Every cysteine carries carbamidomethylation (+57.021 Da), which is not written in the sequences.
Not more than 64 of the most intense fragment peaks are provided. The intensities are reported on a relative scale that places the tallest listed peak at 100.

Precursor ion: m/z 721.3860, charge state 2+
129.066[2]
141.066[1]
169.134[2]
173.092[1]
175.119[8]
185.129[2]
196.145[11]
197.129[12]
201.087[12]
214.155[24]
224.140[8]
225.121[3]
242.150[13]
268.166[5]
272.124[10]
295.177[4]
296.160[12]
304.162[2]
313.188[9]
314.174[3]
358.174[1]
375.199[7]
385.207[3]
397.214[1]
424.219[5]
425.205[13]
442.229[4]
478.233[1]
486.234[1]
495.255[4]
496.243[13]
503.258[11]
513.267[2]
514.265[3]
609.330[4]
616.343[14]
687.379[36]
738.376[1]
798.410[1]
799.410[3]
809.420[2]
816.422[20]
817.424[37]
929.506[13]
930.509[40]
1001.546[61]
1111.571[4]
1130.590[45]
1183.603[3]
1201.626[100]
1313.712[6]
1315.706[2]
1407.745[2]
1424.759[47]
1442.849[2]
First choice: QLAEALEALQAER (99%)
Precursor mass error: +0.1 ppm; Cleavages seen: 12 of 12; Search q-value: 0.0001
Ions assigned:
- 175.119: y1
- 304.162: y2
- 375.199: y3
- 503.258: y4
- 616.343: y5
- 687.379: y6
- 816.422: y7
- 929.506: y8
- 1313.712: y12
- 242.150: b2
- 313.188: b3
- 442.229: b4
- 513.267: b5
- 358.174: y3-NH3
- 486.234: y4-NH3
- 798.410: y7-H2O
- 1111.571: y10-H2O
- 1183.603: y11-NH3
- 224.140: b2-H2O
- 225.121: b2-NH3
- 295.177: b3-H2O
- 296.160: b3-NH3
- 424.219: b4-H2O
- 425.205: b4-NH3
- 495.255: b5-H2O
- 496.243: b5-NH3
- 609.330: b6-NH3
- 214.155: a2
- 272.124: int. AEA
- 314.174: int. LAE
- 385.207: int. LAEA

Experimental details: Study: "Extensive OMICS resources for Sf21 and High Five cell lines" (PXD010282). Species in the dataset: Spodoptera frugiperda and Trichoplusia ni. Recorded for this sample: strain: High Five; material: cells; extract: tryptic peptides, high pH reversed-phase prefractionated; method: MaxQuant Andromeda peak list, HCD FTMS. The peptides result from digestion with trypsin. Peaks come from MaxQuant's processed lists, in which most multiply charged fragments are given as 1+.